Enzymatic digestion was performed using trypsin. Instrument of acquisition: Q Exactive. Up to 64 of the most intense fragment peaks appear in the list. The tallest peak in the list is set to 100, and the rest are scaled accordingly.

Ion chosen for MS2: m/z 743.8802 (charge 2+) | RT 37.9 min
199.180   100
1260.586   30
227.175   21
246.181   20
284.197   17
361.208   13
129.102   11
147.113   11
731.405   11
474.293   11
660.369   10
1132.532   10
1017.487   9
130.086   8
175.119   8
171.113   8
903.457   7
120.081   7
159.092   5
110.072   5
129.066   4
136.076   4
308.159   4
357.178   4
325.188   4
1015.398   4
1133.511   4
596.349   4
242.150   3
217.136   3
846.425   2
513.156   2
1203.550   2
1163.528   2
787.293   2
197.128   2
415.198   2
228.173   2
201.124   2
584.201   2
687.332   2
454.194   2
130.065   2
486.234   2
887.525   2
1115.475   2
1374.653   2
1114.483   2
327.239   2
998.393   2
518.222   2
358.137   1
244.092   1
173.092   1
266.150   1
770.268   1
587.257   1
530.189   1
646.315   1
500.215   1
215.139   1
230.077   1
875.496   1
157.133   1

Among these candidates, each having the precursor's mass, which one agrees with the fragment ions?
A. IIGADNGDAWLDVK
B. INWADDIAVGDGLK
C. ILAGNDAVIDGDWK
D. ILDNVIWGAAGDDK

IIGADNGDAWLDVK, labeled A.

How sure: very strong, 99%
Peak labels: y(1) = 147.113 | y(2) = 246.181 | y(3) = 361.208 | y(4) = 474.293 | y(5) = 660.369 | y(6) = 731.405 | y(7) = 846.425 | y(8) = 903.457 | y(9) = 1017.487 | y(10) = 1132.532 | y(11) = 1203.550 | y(12) = 1260.586 | y(13)++ = 687.332 | b(2) = 227.175 | b(3) = 284.197 | y(1)-H2O = 129.102 | y(1)-NH3 = 130.086 | a(2) = 199.180 | int GA = 129.066 | int IG = 171.113 | int DN = 230.077 | int IGA = 242.150 | int GAD = 244.092 | int IGAD = 357.178 | int GADN = 358.137 | int WLD = 415.198 | int DAWL = 486.234 | imm(W) = 159.092